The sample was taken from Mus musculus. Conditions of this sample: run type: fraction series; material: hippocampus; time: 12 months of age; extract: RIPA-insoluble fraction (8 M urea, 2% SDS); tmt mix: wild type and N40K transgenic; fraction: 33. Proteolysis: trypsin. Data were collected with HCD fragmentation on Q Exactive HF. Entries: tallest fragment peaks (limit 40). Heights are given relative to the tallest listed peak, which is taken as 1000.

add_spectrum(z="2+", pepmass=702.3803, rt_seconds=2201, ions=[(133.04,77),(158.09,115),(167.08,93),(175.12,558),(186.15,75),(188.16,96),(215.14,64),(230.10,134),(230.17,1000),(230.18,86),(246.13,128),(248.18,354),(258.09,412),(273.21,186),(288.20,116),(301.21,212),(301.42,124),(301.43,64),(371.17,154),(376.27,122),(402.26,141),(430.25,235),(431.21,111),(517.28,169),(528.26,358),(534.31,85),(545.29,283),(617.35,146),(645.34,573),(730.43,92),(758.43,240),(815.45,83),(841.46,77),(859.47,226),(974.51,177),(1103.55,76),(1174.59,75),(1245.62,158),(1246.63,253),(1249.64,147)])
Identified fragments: 175.12 [y1 +R], 288.20 [y2 +I], 545.29 [y4 +PC[Carbamidomethyl]], 974.51 [y8], 1103.55 [y9 +E], 301.21 [b1 +[TMT6plex]-A], 430.25 [b2 +E], 517.28 [b3 +S], 645.34 [b4 +Q], 758.43 [b5 +L], 859.47 [b6 +T], 158.09 [y1-NH3], 431.21 [y3-NH3], 528.26 [y4-NH3], 841.46 [b6-H2O], 273.21 [a1], 402.26 [a2], 617.35 [a4], 730.43 [a5], 215.14 [int. LT], 230.10 [int. PC[Carbamidomethyl]-CO], 258.09 [int. PC[Carbamidomethyl]], 371.17 [int. PC[Carbamidomethyl]I], 133.04 [C(cam) immonium], 230.17 [intact tag]
Hits:
1) [TMT6plex]-AESQLTPC[Carbamidomethyl]IR [0.99]
Formula: C56[13C]4H103N16[15N]O19S
Mass error: +1.4 ppm
Bonds covered: 8 of 9
Protein's organism: Mus musculus
Neutral mass: 1402.746 Da